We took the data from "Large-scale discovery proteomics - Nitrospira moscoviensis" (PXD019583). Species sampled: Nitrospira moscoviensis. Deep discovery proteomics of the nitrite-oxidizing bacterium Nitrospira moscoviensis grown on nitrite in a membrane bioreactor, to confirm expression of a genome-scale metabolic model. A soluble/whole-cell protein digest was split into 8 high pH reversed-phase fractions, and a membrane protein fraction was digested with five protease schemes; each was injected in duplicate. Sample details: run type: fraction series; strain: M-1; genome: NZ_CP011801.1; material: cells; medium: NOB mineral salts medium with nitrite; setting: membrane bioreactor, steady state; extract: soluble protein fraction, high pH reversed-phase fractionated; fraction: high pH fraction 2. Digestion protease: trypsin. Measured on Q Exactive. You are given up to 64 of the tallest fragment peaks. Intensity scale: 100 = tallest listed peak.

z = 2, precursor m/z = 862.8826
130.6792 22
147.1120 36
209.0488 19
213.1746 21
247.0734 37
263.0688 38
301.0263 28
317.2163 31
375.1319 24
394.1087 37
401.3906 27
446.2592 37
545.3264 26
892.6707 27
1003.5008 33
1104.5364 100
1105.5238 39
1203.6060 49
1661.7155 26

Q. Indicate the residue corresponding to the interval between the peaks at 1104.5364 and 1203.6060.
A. Between the peaks lies a gap of 99.0696, matching valine (V), for which the residue mass is 99.0684.

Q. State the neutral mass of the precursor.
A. Mass (neutral) 1723.751 Da, computed as (m/z − 1.00728) × 2.

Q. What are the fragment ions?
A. 147.1120 -> y(1), 247.0734 -> internal MD, 263.0688 -> internal DM[Oxidation], 317.2163 -> y(3), 375.1319 -> b(4), 394.1087 -> internal MDM[Oxidation], 446.2592 -> y(4), 545.3264 -> y(5), 1104.5364 -> y(10), 1203.6060 -> y(11)

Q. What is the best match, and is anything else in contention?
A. GAMDM[Oxidation]VTDDEVVEGIK, probability 0.95